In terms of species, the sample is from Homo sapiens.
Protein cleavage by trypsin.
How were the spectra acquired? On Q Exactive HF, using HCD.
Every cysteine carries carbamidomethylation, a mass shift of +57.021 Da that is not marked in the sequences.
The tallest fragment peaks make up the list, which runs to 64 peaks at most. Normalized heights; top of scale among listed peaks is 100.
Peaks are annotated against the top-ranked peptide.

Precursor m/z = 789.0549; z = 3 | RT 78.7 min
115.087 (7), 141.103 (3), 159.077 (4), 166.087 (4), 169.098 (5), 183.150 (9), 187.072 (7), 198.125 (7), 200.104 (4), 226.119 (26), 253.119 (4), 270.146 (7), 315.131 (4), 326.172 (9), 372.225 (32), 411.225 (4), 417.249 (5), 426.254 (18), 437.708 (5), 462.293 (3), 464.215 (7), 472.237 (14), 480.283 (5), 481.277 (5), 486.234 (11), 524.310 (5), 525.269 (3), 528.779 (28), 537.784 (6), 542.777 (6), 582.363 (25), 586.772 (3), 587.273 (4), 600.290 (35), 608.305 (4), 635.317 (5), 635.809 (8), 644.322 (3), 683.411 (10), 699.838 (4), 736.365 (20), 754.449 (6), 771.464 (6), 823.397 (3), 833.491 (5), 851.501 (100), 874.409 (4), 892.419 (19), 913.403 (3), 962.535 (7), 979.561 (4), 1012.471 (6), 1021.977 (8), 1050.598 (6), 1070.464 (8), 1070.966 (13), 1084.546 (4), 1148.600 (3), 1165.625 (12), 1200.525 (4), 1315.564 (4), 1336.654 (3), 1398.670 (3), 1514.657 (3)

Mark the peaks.
  851.501 y8
  372.225 y3
  226.119 internal QP
  582.363 y5
  736.365 b8
  892.419 b10-H3PO4
  426.254 y8^2+
  1165.625 y11
  683.411 y6
  326.172 internal PID
  187.072 internal DA
  270.146 internal PAT
  962.535 y9-NH3
  198.125 internal QP-CO
  1050.598 y10
  754.449 y7
  169.098 internal PA
  417.249 y8-H2O^2+
  833.491 y8-H2O
  481.277 y9-H2O^2+
  480.283 internal PATPL
  608.305 b7
  315.131 internal DAQ
  979.561 y9
  1315.564 b13
  200.104 internal AQ
  159.077 internal SA
  1200.525 b12
  1148.600 y11-NH3
  1514.657 b15
  525.269 internal PIDAQ
  823.397 b9
  141.103 internal PA-CO

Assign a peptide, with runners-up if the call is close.
1. TPGPPSAQSS(ph)PIDAQPATPLPQK: 95%